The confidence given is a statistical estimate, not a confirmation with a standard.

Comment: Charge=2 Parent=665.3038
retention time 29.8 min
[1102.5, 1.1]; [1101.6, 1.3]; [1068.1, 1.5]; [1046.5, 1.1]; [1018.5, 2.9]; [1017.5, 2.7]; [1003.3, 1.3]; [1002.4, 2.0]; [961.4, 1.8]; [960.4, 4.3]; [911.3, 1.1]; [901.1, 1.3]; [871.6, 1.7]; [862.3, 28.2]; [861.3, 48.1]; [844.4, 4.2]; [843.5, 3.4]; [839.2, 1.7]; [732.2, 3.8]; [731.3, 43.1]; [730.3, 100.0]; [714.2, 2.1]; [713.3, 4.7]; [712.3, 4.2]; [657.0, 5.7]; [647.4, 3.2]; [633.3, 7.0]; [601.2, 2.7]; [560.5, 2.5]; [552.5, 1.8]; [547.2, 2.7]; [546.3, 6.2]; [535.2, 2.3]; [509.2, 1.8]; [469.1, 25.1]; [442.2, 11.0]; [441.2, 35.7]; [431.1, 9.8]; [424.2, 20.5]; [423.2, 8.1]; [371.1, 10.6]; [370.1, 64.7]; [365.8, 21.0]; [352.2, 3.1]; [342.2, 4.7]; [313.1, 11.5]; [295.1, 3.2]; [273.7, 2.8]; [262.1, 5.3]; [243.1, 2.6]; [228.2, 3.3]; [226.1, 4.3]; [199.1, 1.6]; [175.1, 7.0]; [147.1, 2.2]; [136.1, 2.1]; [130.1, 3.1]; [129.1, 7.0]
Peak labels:
175.1	y1 +R
262.1	y2 +S
546.3	y4 +HF
633.3	y5 +S
730.3	y6 +P
365.8	y6++
861.3	y7 +M
431.1	y7++
960.4	y8 +V
1017.5	y9 +G
313.1	b3 +(-17.03)-QSN
370.1	b4 +G
469.1	b5 +V
712.3	y6-H2O
713.3	y6-NH3
844.4	y7-NH3
295.1	b3-H2O
352.2	b4-H2O
342.2	a4
441.2	a5
371.1	b4 iso1
547.2	y4 iso1
714.2	y6-NH3 iso1
731.3	y6 iso1
862.3	y7 iso1
961.4	y8 iso1
Putative peptide: (-17.03)-QSNGVMPSHFSR
Match confidence: 99%
Alternative assignments: none close
Mods: cyclisation to pyroglutamate on the N-terminus
Theoretical neutral mass: 1328.5932 Da
Precursor error: -0.1 ppm
Share of listed intensity explained: 80%
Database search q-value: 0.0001
Source protein: Small ribosomal subunit protein eS19 (XELAEV_18003966mg, A0AA97PYN5)
Protein positions: 128-139
Measured neutral mass: 1328.593 Da
Stretches of unproven order: Q1-N3, H9-F10

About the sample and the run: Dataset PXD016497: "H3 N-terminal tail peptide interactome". Derived from Xenopus laevis. Experimental condition: material: egg extract; extract: biotinylated H3.3 N-terminal tail peptide pull-down, streptavidin beads. Proteins were digested with trypsin. The measurements used Orbitrap Fusion as the mass spectrometer and HCD for fragmentation. Low-resolution MS/MS; allow 0.5 m/z on fragment masses.